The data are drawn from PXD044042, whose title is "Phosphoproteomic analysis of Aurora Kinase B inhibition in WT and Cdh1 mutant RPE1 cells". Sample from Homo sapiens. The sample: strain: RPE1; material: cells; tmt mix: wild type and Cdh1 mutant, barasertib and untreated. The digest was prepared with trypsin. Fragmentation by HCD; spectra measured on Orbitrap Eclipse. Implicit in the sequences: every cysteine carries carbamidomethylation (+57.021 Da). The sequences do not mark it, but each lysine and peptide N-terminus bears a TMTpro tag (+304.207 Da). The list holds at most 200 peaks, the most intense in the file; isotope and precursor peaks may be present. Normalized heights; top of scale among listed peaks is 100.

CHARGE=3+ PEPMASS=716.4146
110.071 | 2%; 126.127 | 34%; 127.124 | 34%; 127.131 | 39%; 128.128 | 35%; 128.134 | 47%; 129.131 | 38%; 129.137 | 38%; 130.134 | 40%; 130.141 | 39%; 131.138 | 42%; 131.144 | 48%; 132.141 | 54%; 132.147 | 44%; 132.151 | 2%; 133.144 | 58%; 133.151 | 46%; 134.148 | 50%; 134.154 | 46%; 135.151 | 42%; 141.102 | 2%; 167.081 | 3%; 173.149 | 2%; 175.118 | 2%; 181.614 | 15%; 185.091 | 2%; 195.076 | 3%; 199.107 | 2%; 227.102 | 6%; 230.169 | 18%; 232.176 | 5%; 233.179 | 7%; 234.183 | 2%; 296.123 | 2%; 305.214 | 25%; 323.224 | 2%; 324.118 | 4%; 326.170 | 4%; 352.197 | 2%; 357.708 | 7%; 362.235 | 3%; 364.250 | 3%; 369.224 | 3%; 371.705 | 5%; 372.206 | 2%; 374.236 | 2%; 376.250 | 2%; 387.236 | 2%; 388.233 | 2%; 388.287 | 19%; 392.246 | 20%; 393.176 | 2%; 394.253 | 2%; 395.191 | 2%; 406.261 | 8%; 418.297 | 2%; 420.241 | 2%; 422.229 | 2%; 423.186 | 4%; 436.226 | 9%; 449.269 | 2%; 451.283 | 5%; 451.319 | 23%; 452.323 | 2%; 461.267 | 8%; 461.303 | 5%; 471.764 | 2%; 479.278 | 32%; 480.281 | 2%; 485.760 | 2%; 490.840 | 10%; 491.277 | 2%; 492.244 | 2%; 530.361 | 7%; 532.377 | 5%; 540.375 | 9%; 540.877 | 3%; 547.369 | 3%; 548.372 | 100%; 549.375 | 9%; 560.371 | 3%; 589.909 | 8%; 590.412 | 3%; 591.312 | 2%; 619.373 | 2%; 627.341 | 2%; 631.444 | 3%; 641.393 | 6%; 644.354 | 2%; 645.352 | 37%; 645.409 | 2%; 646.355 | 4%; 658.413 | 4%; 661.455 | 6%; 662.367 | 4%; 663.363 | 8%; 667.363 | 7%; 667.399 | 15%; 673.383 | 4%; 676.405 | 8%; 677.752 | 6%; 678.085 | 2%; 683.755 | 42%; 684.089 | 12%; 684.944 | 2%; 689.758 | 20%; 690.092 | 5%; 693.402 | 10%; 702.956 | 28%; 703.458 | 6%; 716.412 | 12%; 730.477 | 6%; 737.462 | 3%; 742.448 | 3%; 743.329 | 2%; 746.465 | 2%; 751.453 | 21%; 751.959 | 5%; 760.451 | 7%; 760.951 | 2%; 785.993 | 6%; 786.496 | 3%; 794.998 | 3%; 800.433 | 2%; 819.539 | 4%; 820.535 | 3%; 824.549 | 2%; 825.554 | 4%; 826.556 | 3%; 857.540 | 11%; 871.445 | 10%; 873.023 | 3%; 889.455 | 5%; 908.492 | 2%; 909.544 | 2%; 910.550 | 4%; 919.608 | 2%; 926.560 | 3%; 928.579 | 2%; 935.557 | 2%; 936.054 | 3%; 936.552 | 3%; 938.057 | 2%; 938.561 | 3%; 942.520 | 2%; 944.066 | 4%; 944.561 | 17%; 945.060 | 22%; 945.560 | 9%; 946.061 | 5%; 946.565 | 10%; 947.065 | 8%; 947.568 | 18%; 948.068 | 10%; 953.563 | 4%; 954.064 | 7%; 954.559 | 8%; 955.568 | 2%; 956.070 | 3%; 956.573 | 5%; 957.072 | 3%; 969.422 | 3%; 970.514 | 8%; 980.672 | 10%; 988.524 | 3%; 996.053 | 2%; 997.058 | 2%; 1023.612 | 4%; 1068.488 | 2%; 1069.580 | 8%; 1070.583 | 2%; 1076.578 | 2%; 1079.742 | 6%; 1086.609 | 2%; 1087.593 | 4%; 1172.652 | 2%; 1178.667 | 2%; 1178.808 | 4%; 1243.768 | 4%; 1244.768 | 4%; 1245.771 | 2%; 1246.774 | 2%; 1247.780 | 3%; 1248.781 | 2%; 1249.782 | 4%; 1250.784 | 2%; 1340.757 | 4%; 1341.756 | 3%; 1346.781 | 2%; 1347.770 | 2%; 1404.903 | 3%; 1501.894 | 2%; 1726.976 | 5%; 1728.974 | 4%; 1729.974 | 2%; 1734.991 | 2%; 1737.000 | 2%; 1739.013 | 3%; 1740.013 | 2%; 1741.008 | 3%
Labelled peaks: y1 (451.319) | y2 (548.372) | y3 (980.672) | y3++ (490.840) | y4 (1079.742) | y4++ (540.375) | y5 (1178.808) | y5++ (589.909) | y7 (1404.903) | y7++ (702.956) | b1 (392.246) | b2 (479.278) | b4 (743.329) | b6 (969.422) | b7 (1068.488) | b9++ (800.433) | y2-H2O (530.361) | y8-H3PO4++ (737.462) | y9-H3PO4++ (785.993) | b2-H2O (461.267) | b4-H3PO4 (645.352) | b6-H3PO4 (871.445) | b7-H3PO4 (970.514) | b8-H3PO4 (1069.580) | b9-H3PO4 (1501.894) | b9-H3PO4++ (751.453) | a1 (364.250) | a2 (451.283) | prec-H3PO4+++ (683.755) | prec+++ (716.412) | int SP-H2O (167.081) | int SP (185.091) | int PE-CO (199.107) | int PE (227.102) | int PEV (326.170) | int VK (532.377) | int VVK (631.444) | int PEVVK (857.540) | cleaved tag (305.214) | tag reporter (126.127) | tag reporter (127.124) | tag reporter (127.131) | tag reporter (128.128) | tag reporter (128.134) | tag reporter (129.131) | tag reporter (129.137) | tag reporter (130.134) | tag reporter (130.141) | tag reporter (131.138) | tag reporter (131.144) | tag reporter (132.141) | tag reporter (132.147) | tag reporter (132.151) | tag reporter (133.144) | tag reporter (133.151) | tag reporter (134.148) | tag reporter (134.154) | tag reporter (135.151) | y1 M+1 (452.323) | b2 M+1 (480.281) | y4++ M+1 (540.877) | y2 M+1 (549.375) | y5++ M+1 (590.412) | b4-H3PO4 M+1 (646.355) | prec-H3PO4+++ M+1 (684.089) | y7++ M+1 (703.458) | b9-H3PO4++ M+1 (751.959) | y9-H3PO4++ M+1 (786.496) | b8-H3PO4 M+1 (1070.583)
Rank 1: SSPS(ph)PEVVKPK (prob. 99%)
Modified residues: phosphorylation on S4
Chemical formula: C75[13C]21H163N16[15N]6O29P
Calculated mass: 2146.2221 Da
Cleavages seen: 8 of 10
From protein: Probable JmjC domain-containing histone demethylation protein 2C (JMJD1C, Q15652)
Residues: 638-648